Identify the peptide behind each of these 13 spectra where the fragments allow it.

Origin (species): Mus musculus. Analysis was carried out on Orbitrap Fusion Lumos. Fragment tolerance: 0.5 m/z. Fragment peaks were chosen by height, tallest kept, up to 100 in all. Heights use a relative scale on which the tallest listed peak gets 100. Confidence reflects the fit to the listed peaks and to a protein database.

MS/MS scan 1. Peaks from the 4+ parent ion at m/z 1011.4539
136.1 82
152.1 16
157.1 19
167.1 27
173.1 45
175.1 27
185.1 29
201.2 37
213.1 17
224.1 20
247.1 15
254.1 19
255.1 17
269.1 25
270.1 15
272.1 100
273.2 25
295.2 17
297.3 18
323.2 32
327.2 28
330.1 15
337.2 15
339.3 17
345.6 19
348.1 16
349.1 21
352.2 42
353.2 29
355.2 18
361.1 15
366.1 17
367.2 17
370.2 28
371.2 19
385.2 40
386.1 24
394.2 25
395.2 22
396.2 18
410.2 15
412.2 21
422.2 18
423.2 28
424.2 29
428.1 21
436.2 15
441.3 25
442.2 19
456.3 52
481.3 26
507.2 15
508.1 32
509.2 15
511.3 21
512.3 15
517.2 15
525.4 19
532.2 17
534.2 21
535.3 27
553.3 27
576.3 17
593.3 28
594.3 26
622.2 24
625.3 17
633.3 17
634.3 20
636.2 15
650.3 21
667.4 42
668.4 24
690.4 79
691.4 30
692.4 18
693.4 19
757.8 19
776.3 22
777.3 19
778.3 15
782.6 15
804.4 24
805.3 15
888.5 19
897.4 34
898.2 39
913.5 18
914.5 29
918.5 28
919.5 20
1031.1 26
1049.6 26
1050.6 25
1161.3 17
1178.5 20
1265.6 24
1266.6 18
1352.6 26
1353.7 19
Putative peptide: TVVGPS(ph)VAPGNTAPSPSSPTS(ph)PTPDGTASSEMNNPHAIPR
Probability correct: 15%
Next best: TVVGPS(ph)VAPGNTAPSPSSPTSPT(ph)PDGTASSEMNNPHAIPR (10%); TVVGPSVAPGNTAPSPSS(ph)PTS(ph)PTPDGTASSEMNNPHAIPR (10%); TVVGPSVAPGNTAPSPSS(ph)PTSPT(ph)PDGTASSEMNNPHAIPR (5%)
Peaks accounted for, assuming the first: y2 at 272.1 | y6 at 690.4 | y4 at 456.3 | a2 at 173.1 | y3 at 385.2 | b2 at 201.2 | y17^2 at 897.4 | y6 isotope at 691.4 | y5 at 593.3 | y8 at 918.5 | y1 at 175.1 | y9 at 1049.6 | y12 at 1352.6 | y20-H3PO4^2 at 1031.1 | y7 at 804.4 | y11 at 1265.6 | y8 isotope at 919.5 | y10 at 1178.5 | b9 at 888.5 | y2-H2O at 254.1 | y12 isotope at 1353.7 | y9^2 at 525.4 | b8-H3PO4 at 693.4 | y1-H2O at 157.1 | y11 isotope at 1266.6 | y5^2 at 297.3 | y5-NH3 at 576.3 | y7 isotope at 805.3 | b5-H2O at 436.2

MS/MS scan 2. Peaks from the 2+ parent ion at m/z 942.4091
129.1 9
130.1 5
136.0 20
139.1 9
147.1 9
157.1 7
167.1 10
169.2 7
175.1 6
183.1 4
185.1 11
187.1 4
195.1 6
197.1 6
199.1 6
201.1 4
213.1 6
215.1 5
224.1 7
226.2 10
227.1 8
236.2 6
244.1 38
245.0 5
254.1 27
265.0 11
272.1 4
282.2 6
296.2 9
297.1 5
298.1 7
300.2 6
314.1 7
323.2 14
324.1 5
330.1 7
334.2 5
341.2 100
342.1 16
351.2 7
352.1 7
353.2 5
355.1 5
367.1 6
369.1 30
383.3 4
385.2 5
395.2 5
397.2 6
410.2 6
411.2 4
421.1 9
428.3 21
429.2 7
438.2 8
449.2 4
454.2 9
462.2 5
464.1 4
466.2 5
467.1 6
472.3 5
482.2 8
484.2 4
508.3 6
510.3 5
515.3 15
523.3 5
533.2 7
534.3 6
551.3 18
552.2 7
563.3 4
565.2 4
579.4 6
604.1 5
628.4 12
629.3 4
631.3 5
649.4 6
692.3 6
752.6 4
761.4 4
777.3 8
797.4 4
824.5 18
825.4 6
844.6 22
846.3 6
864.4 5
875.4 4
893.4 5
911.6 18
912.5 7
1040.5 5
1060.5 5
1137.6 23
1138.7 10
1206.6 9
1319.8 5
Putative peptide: S(ph)PSDLS(ph)PESPVLSSPPK
Probability correct: 90%
Next best: SPS(ph)DLS(ph)PESPVLSSPPK (5%)
Precursor error: +1.8 ppm
Residues the ladder does not order: S1-P2, L5-S6, P10-V11
Peaks accounted for, assuming the first: y3 at 341.2 | y2 at 244.1 | b4-H3PO4 at 369.1 | b3-H3PO4 at 254.1 | y11 at 1137.6 | y4 at 428.3 | y8 at 824.5 | y9 at 911.6 | y5 at 515.3 | y3-H2O at 323.2 | y6 at 628.4 | b2 at 265.0 | y11 isotope at 1138.7 | b2-H3PO4 at 167.1 | y2-H2O at 226.2 | y12-H3PO4 at 1206.6 | y1 at 147.1 | y1-H2O at 129.1 | b5-H3PO4 at 482.2 | b3 at 352.1 | y9 isotope at 912.5 | y4 isotope at 429.2 | b4 at 467.1 | y8 isotope at 825.4 | y4-H2O at 410.2 | b6-H3PO4 at 649.4 | y13-H3PO4 at 1319.8 | y10 at 1040.5 | b3-H2O at 334.2 | b4-H2O at 449.2 | y6 isotope at 629.3 | b8-H3PO4 at 875.4

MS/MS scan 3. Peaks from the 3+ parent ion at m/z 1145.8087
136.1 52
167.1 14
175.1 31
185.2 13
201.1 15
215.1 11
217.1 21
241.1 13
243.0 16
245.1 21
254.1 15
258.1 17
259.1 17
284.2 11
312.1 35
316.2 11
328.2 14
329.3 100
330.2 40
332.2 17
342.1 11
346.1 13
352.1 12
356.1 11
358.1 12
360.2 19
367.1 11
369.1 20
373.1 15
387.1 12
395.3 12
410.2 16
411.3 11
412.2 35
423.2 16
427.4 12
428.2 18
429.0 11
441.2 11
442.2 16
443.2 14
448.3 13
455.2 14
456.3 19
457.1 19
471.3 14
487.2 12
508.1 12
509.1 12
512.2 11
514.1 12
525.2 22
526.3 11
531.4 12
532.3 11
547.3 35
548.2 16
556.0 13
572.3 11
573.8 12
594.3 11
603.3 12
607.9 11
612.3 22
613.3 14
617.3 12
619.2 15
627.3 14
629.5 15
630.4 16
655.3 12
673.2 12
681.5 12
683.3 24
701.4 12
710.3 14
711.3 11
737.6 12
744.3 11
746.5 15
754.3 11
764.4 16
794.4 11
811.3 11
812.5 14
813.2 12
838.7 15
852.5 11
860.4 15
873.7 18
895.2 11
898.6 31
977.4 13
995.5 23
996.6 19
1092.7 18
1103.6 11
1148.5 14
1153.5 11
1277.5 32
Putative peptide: no peptide assigned

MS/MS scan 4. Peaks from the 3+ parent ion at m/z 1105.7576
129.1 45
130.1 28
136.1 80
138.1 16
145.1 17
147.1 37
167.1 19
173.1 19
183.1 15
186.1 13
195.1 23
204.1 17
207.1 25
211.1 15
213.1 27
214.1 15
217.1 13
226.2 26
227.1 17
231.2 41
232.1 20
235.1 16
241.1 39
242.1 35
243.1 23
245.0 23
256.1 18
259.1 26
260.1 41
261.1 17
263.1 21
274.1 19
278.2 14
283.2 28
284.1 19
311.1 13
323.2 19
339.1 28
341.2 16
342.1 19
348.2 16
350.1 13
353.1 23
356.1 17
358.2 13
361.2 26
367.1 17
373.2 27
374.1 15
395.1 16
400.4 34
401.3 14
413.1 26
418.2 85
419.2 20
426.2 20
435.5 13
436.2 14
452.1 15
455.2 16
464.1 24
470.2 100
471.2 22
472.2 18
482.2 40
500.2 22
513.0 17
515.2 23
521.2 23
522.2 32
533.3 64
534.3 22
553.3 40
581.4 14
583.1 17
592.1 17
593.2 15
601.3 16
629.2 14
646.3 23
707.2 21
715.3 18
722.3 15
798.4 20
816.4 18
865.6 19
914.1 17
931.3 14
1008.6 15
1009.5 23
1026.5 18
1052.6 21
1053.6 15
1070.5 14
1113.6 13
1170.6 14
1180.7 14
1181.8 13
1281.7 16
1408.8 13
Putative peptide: unassigned

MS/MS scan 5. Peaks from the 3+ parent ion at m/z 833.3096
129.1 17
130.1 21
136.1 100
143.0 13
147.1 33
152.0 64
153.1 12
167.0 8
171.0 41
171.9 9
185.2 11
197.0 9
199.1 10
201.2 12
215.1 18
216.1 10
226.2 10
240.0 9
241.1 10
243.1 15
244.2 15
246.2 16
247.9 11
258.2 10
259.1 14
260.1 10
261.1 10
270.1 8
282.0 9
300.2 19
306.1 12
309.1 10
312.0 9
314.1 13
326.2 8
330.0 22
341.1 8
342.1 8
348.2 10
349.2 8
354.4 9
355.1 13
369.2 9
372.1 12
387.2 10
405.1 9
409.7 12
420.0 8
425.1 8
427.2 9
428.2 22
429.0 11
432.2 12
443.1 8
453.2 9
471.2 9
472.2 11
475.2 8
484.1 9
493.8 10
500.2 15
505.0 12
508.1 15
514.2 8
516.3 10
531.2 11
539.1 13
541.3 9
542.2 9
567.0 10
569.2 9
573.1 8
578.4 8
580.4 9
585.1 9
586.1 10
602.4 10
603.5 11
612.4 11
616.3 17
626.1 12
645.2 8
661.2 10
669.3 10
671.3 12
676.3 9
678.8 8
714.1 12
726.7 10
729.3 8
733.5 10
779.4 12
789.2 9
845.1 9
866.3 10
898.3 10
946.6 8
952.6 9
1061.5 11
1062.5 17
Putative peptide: VAELEEEQSQGS(ph)S(ph)SYS(ph)DWVK
Probability correct: 30%
Next best: VAELEEEQS(ph)QGS(ph)SSYS(ph)DWVK (15%); VAELEEEQSQGS(ph)SS(ph)YS(ph)DWVK (15%); VAELEEEQSQGSS(ph)S(ph)YS(ph)DWVK (15%)
Peaks accounted for, assuming the first: immonium Y at 136.1 | b2 at 171.0 | y1 at 147.1 | y1-NH3 at 130.1 | b3 at 300.2 | y1-H2O at 129.1 | y5-H3PO4 at 616.3 | y2 at 246.2 | b6 at 671.3 | y3 at 432.2 | y6-H3PO4 at 779.4 | y7-H3PO4 at 866.3 | b5 at 542.2

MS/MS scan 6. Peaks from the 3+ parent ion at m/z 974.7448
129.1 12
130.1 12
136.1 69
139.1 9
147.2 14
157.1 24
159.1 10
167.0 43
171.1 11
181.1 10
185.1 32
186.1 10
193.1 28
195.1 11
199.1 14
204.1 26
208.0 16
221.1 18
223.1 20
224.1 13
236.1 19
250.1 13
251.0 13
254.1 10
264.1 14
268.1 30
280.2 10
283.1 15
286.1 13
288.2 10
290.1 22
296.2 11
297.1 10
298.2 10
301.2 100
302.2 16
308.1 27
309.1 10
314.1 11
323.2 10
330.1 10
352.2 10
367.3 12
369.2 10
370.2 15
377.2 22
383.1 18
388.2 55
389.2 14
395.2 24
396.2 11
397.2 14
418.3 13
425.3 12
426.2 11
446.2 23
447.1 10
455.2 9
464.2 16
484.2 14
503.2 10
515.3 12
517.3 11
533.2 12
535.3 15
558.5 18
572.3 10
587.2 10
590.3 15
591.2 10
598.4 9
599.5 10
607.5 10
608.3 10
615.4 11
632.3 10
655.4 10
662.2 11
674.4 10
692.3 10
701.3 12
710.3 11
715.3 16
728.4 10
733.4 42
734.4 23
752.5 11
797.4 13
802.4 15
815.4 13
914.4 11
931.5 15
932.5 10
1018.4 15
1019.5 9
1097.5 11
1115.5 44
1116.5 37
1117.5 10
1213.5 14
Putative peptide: GYSYFTGSSPPLSPST(ph)PSES(ph)PTFSPGK
Probability correct: 30%
Next best: GYSYFTGSSPPLSPS(ph)TPSES(ph)PTFSPGK (25%); GYSYFTGSS(ph)PPLSPSTPSES(ph)PTFSPGK (15%); GYSYFTGSSPPLS(ph)PSTPSES(ph)PTFSPGK (10%)
Peaks accounted for, assuming the first: y3 at 301.2 | immonium Y at 136.1 | y4 at 388.2 | y11-H3PO4 at 1115.5 | y7 at 733.4 | y5^2 at 268.1 | a2 at 193.1 | b3 at 308.1 | y2 at 204.1 | y7 isotope at 734.4 | b3-H2O at 290.1 | b2 at 221.1 | y10-H3PO4 at 1018.4 | y5 at 535.3 | y8-H3PO4 at 802.4 | y9-H3PO4 at 931.5 | y4-H2O at 370.2 | y11 at 1213.5 | y4 isotope at 389.2 | y1 at 147.2 | b6-H2O at 701.3 | y1-NH3 at 130.1 | y1-H2O at 129.1 | y5-H2O at 517.3 | y11^2 at 607.5 | y9-H3PO4 isotope at 932.5 | y10-H3PO4 isotope at 1019.5

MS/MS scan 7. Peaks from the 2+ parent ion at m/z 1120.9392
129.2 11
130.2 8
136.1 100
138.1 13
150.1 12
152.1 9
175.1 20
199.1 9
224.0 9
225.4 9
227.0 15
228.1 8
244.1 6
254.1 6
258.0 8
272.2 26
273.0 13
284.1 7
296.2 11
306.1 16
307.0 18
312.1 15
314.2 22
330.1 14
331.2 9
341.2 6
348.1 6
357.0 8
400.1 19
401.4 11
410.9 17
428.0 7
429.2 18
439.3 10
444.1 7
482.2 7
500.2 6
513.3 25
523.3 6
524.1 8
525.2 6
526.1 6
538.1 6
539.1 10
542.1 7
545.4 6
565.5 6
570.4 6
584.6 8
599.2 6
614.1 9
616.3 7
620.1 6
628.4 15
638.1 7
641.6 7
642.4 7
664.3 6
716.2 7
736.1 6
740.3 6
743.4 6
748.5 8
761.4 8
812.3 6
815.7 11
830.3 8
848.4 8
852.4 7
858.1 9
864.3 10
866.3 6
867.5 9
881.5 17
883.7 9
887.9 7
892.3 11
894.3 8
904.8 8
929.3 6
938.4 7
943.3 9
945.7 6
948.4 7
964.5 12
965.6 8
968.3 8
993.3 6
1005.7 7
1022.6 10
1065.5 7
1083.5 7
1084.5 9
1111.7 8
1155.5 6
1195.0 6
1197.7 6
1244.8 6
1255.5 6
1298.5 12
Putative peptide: no peptide assigned

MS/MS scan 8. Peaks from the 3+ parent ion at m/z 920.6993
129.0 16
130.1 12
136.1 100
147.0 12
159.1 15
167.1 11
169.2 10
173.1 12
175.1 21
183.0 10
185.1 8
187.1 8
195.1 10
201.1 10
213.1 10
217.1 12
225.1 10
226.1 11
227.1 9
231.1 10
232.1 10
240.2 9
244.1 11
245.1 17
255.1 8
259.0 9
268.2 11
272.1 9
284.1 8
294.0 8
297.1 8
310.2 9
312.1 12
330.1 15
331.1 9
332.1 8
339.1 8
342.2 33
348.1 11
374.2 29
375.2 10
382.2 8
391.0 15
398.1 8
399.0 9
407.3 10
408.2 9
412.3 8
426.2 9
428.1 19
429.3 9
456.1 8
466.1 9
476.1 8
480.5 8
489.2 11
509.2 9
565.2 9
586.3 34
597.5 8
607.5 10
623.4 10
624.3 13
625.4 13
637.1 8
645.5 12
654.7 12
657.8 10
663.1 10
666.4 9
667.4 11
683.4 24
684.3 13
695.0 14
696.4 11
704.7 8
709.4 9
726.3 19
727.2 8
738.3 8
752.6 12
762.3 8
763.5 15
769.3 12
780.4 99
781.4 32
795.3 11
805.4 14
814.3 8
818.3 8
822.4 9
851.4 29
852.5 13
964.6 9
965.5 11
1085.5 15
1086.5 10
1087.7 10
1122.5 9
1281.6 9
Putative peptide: WESHGES(ph)S(ph)SELDEYLAPPPDAQR
Probability correct: 35%
Next best: WESHGES(ph)SS(ph)ELDEYLAPPPDAQR (35%); WESHGESS(ph)S(ph)ELDEYLAPPPDAQR (15%)
Peaks accounted for, assuming the first: immonium Y at 136.1 | y7 at 780.4 | y5 at 586.3 | y6^2 at 342.2 | y7 isotope at 781.4 | y8 at 851.4 | y3 at 374.2 | y6 at 683.4 | y1 at 175.1 | b6 at 726.3 | immonium W at 159.1 | y6 isotope at 684.3 | y8 isotope at 852.5 | b7-H3PO4 at 795.3 | y4 at 489.2 | b19-H3PO4^2 or b18^2 at 1087.7 | y9 at 964.6 | b6 isotope at 727.2 | y5^2 at 294.0 | y7-H2O at 762.3 | b7-H3PO4^2 at 398.1

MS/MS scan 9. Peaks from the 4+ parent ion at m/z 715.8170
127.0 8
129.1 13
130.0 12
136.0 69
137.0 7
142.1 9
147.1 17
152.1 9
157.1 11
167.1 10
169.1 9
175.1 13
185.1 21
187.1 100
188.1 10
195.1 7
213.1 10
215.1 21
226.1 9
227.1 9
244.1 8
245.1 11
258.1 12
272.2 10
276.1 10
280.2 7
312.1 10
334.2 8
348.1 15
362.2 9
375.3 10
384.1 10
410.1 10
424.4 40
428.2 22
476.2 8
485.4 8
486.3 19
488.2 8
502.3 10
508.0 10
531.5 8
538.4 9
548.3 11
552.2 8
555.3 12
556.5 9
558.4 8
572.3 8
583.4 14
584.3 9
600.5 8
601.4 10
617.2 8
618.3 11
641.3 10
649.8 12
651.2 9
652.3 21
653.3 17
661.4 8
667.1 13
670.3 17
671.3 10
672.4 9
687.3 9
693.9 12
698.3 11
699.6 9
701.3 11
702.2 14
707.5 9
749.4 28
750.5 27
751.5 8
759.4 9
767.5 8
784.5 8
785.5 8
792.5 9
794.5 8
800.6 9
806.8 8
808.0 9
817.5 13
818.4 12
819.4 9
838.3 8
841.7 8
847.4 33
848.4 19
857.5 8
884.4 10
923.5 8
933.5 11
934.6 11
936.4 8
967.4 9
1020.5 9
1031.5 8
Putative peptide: DVSDERLS(ph)PAKS(ph)PSLSPSPPS(ph)PIEK
Probability correct: 30%
Next best: DVSDERLS(ph)PAKSPSLS(ph)PSPPS(ph)PIEK (30%); DVSDERLS(ph)PAKSPS(ph)LSPSPPS(ph)PIEK (15%); DVSDERLSPAKS(ph)PSLS(ph)PSPPS(ph)PIEK (5%)
Peaks accounted for, assuming the first: a2 at 187.1 | y7^2 at 424.4 | y7 at 847.4 | y7-H3PO4 at 749.4 | y6-H3PO4 at 652.3 | b2 at 215.1 | y7 isotope at 848.4 | y4 at 486.3 | y5 at 653.3 | y1 at 147.1 | y1-H2O at 129.1 | y2-H2O at 258.1 | y5-H3PO4 at 555.3 | y9-H3PO4 at 933.5 | b8-H3PO4 at 884.4 | y2 at 276.1 | y10-H3PO4 at 1020.5 | y9 at 1031.5 | y3^2 at 195.1

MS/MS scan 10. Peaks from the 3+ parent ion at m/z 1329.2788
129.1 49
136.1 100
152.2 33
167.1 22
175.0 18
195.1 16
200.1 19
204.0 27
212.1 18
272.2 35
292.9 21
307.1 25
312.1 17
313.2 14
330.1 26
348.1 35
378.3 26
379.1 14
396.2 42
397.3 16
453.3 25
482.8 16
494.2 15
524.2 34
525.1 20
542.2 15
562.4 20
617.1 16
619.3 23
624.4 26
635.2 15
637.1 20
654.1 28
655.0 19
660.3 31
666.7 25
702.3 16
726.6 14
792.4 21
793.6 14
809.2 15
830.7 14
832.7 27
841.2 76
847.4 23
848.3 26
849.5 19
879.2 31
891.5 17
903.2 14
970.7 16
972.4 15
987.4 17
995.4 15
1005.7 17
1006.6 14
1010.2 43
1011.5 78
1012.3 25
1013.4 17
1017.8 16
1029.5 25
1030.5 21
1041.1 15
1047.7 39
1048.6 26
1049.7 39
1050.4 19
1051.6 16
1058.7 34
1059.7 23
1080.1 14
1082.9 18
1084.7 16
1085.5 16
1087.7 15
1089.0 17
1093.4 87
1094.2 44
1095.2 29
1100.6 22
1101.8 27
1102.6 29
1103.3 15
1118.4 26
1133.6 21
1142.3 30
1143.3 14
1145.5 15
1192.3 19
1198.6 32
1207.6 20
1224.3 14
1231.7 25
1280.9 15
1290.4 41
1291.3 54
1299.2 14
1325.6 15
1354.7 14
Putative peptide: unknown

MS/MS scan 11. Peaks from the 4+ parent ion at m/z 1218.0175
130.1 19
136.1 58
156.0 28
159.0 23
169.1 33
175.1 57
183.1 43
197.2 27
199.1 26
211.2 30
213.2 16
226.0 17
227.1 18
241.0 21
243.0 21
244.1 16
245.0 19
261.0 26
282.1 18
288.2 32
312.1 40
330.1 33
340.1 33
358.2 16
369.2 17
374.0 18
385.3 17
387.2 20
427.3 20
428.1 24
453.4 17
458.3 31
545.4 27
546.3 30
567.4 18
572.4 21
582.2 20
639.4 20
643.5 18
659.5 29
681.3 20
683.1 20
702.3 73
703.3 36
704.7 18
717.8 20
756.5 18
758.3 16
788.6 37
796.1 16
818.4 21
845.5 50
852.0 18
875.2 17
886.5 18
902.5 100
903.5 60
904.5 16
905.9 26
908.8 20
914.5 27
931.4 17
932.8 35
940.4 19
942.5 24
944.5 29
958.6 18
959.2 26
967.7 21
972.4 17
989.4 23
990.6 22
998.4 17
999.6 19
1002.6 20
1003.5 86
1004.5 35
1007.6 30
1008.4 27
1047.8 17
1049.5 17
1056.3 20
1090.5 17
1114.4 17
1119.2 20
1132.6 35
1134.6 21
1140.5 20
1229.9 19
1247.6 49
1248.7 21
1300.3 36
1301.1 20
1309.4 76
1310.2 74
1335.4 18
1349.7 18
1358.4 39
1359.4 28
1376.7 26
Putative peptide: unknown

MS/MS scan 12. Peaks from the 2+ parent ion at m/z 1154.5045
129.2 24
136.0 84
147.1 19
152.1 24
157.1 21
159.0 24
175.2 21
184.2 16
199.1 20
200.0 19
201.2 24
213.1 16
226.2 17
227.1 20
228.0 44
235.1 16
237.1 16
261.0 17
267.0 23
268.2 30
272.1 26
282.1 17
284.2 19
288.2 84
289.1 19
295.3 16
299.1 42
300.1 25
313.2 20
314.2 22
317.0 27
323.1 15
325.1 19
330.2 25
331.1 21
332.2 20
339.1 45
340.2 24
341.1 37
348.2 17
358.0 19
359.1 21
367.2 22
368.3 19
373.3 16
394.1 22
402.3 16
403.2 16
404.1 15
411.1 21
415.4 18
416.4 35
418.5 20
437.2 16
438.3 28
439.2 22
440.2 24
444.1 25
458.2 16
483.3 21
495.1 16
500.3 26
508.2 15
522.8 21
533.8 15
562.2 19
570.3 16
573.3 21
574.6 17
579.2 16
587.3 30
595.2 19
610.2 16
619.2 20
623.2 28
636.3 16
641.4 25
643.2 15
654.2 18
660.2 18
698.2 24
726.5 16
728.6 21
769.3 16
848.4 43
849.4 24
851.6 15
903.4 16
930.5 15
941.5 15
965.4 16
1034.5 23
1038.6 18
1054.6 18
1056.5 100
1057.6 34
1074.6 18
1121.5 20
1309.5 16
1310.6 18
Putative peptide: not identified

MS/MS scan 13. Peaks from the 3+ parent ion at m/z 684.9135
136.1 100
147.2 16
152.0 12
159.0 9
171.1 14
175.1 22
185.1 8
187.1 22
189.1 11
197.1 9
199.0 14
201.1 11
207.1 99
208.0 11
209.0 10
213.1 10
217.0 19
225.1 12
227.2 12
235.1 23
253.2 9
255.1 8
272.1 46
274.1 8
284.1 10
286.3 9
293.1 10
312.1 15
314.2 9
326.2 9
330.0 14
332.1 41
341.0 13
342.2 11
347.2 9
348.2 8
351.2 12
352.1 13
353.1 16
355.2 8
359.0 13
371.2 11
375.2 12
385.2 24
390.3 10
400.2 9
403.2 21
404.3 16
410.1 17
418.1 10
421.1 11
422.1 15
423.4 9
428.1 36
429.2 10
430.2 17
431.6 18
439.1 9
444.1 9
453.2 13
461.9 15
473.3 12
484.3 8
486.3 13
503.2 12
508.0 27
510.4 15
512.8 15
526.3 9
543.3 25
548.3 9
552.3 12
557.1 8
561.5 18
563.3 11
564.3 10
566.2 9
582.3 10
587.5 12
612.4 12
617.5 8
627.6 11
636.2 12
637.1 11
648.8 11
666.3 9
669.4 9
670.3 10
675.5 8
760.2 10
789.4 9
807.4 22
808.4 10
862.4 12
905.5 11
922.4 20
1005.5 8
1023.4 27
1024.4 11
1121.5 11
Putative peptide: SFSEDAVT(ph)DSS(ph)GS(ph)GTLPR
Probability correct: 35%
Next best: SFSEDAVT(ph)DS(ph)SGS(ph)GTLPR (25%); SFSEDAVTDS(ph)S(ph)GS(ph)GTLPR (20%); SFSEDAVT(ph)DS(ph)S(ph)GSGTLPR (10%)
Peaks accounted for, assuming the first: a2 at 207.1 | y2 at 272.1 | y5 at 543.3 | y3 at 385.2 | b2 at 235.1 | y1 at 175.1 | b2-H2O at 217.0 | y4 at 486.3 | y6-H3PO4 at 612.4 | b5 at 566.2 | y7-H3PO4 at 669.4 | y2-NH3 at 255.1